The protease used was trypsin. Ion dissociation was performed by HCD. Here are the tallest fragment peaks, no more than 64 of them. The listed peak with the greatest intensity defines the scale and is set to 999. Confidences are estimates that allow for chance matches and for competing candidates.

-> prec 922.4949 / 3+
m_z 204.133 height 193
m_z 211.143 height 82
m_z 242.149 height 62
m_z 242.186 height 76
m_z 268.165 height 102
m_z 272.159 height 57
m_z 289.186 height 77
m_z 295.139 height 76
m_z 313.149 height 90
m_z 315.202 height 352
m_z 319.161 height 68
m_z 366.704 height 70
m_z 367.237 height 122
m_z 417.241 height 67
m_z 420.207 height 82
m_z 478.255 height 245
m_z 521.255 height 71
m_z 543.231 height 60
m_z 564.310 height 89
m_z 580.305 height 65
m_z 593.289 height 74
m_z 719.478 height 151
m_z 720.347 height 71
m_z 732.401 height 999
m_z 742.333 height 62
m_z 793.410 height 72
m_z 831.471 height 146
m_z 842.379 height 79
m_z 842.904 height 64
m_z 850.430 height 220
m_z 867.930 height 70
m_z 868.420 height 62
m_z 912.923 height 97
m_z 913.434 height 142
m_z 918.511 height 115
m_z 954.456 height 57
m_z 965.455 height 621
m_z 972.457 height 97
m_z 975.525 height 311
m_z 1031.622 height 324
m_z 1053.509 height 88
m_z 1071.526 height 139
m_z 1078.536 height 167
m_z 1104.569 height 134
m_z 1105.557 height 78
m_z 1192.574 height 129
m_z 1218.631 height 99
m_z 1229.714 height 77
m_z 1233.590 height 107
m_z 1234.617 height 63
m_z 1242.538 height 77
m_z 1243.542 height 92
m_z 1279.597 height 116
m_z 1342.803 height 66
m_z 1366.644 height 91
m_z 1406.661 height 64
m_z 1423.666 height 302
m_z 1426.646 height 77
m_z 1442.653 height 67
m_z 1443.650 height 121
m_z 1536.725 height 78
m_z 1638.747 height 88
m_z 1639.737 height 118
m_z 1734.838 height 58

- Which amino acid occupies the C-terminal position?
  Residue: lysine (K).

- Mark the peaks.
  315.202 y3 +PAK; 593.289 y5 +DY; 793.410 y7 +SI; 850.430 y8 +G; 965.455 y9 +N[Deamidated]; 1078.536 y10 +I; 1192.574 y11 +N; 1279.597 y12 +S; 1366.644 y13 +S; 1423.666 y14 +G; 1734.838 y17 +PTL; 867.930 y17^2+; 242.186 b2 +LK; 719.478 b7; 1031.622 b10 +PSQ; 1229.714 b12 +PT; 1342.803 b13 +L; 268.165 internal PVA; 272.159 internal TLG; 295.139 internal PSQ-H2O; 313.149 internal PSQ; 580.305 internal PVAPSQ

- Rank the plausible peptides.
  LKPLPVAPSQPTLGSSNIN[Deamidated]GSIDYPAK
Certainty: 99%

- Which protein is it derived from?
  Zinc finger protein 217 (ZNF217, O75362), residues 861 to 887.